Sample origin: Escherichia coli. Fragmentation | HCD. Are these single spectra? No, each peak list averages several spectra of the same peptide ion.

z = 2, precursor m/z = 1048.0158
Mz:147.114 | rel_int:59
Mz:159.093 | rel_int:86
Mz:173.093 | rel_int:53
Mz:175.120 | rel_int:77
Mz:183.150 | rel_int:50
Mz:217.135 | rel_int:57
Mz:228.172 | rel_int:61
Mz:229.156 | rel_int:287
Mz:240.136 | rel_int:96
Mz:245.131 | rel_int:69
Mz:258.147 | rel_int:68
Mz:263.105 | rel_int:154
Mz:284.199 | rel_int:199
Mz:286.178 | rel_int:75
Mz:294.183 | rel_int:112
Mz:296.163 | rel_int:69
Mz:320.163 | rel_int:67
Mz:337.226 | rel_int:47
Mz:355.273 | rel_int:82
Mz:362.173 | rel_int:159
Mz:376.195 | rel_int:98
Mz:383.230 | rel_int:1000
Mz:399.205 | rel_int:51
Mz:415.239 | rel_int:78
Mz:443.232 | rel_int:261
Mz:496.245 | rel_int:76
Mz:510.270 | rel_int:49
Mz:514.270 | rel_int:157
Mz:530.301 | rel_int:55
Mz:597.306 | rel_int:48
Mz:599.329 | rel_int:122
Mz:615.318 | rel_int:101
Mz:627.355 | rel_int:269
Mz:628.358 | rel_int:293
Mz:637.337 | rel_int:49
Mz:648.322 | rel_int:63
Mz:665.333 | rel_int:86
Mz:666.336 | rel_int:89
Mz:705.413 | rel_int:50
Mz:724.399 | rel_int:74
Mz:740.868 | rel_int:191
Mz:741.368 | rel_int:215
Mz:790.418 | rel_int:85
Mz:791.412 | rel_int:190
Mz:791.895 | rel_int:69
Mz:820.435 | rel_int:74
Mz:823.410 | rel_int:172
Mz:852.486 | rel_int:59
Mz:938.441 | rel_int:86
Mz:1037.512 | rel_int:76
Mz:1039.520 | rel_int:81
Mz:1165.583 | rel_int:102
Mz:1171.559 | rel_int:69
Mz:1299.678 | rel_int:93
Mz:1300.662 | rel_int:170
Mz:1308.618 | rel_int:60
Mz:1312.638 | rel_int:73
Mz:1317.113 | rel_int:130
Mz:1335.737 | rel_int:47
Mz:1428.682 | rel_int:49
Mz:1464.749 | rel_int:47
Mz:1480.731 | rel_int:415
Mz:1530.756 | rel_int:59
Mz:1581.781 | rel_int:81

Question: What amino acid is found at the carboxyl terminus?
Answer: It is arginine (R).

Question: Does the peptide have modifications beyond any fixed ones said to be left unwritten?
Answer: Yes. On the peptide: cyclisation to pyroglutamate on Q1.

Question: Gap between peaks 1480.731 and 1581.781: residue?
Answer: It works out to 101.050, which fits threonine (T) (residue mass 101.048).

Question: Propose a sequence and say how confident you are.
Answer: {"Q(-17.03)AIFATPAFQVDGKFDNSR": 0.99}

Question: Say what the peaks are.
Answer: 175.120 = y1 | 376.195 = y3 | 823.410 = y7 | 938.441 = y8 | 1037.512 = y9 | 1312.638 = y11 | 1480.731 = y13 | 740.868 = y13++ | 1581.781 = y14 | 296.163 = b3 | 443.232 = b4 | 514.270 = b5 | 615.318 = b6 | 597.306 = b6-H2O | 415.239 = a4 | 1039.520 = precursor-NH3++ | 320.163 = internal FAT | 741.368 = y13++ isotope

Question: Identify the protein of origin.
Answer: Periplasmic chaperone PpiD (ppiD, P0ADY1), residues 119 to 137.

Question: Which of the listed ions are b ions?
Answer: b3, b4, b5 and b6.

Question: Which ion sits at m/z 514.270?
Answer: The signal at m/z 514.270 corresponds to b5, namely the first 5 residues (QAIFA), charge 1+.

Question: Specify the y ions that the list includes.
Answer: y1, y3, y7, y8, y9, y11, y13 and y14.